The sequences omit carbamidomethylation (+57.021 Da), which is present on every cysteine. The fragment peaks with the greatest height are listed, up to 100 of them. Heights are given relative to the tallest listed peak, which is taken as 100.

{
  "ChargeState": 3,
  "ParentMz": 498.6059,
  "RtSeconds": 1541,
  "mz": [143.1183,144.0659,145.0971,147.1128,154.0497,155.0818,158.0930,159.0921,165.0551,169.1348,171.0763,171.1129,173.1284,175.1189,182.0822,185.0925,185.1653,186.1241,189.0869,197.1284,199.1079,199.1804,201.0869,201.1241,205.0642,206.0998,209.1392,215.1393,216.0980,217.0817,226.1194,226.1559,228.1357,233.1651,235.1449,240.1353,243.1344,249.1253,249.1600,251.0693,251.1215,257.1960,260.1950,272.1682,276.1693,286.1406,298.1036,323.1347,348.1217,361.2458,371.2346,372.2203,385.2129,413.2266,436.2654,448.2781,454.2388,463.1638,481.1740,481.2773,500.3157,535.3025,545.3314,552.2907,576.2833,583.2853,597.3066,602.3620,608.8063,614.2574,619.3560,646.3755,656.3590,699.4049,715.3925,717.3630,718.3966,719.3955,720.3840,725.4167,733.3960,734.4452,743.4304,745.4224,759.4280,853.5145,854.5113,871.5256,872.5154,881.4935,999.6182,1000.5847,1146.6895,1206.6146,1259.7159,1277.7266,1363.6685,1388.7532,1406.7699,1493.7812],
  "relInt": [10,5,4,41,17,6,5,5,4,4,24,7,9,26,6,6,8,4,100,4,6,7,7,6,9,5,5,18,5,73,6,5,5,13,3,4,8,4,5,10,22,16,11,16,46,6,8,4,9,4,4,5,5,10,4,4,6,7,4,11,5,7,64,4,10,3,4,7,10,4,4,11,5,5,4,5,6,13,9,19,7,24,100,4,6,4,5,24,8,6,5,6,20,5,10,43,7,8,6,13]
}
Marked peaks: 147.1128 -> y1 +K, 260.1950 -> y2 +L, 361.2458 -> y3 +T, 448.2781 -> y4 +S, 545.3314 -> y5 +P, 646.3755 -> y6 +T, 743.4304 -> y7 +P, 372.2203 -> y7²⁺, 871.5256 -> y8 +K, 436.2654 -> y8²⁺, 999.6182 -> y9 +K, 500.3157 -> y9²⁺, 1146.6895 -> y10 +F, 1277.7266 -> y11 +M, 1406.7699 -> y12 +E, 217.0817 -> b2 +SE, 348.1217 -> b3 +M, 725.4167 -> y7-H2O, 853.5145 -> y8-H2O, 1259.7159 -> y11-H2O, 1388.7532 -> y12-H2O, 608.8063 -> b11-H2O²⁺, 189.0869 -> a2, 171.1129 -> internal PT-CO, 185.0925 -> internal PS, 197.1284 -> internal TL-H2O, 199.1079 -> internal PT, 215.1393 -> internal TL, 226.1559 -> internal KP, 257.1960 -> internal KK, 276.1693 -> internal FK, 286.1406 -> internal TPS, 535.3025 -> internal MFKK
Matches:
1. SEMFKKPTPSTLK - 0.99
Mass error: -0.1 ppm; Explained intensity: 58%; Source protein: Collagen alpha-1(IV) chain (COL4A1, P02462); Protein's organism: Homo sapiens; Residues the ladder does not order: none

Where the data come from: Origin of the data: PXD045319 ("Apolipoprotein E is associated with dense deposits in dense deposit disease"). The sample is from Homo sapiens. Sample conditions: material: laser-microdissected glomeruli (FFPE kidney biopsy); clinical group: C3 glomerulonephritis. The sample was digested using trypsin.